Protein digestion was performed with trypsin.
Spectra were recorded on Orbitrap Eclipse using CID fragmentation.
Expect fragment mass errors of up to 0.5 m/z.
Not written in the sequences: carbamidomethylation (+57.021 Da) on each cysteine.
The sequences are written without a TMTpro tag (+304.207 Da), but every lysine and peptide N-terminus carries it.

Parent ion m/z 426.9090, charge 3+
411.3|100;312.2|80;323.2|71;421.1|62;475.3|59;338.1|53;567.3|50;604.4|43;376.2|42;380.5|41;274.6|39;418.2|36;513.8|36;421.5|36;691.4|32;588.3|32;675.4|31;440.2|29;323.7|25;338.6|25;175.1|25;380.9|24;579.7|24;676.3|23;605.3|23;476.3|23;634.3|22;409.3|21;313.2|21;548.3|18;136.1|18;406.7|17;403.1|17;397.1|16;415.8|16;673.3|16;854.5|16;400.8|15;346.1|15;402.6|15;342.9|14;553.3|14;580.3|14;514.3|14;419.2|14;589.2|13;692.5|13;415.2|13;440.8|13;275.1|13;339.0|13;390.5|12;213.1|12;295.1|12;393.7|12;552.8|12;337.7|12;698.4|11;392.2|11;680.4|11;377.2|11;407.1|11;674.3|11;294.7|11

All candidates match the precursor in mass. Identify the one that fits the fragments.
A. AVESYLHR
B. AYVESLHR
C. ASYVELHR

A, peptide AVESYLHR.

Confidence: 99%
Marked peaks: y1 175.1, y2 312.2, y3(2+) 213.1, y4 588.3, y4(2+) 294.7, y5 675.4, y5(2+) 338.1, y6(2+) 403.1, b1 376.2, b2 475.3, b3 604.4, b4 691.4, b4(2+) 346.1, b5 854.5, b7(2+) 553.3, parent-H2O(3+) 421.1, Imm-Y 136.1, b1+i 377.2, b2+i 476.3, y4+i 589.2, b4+i 692.5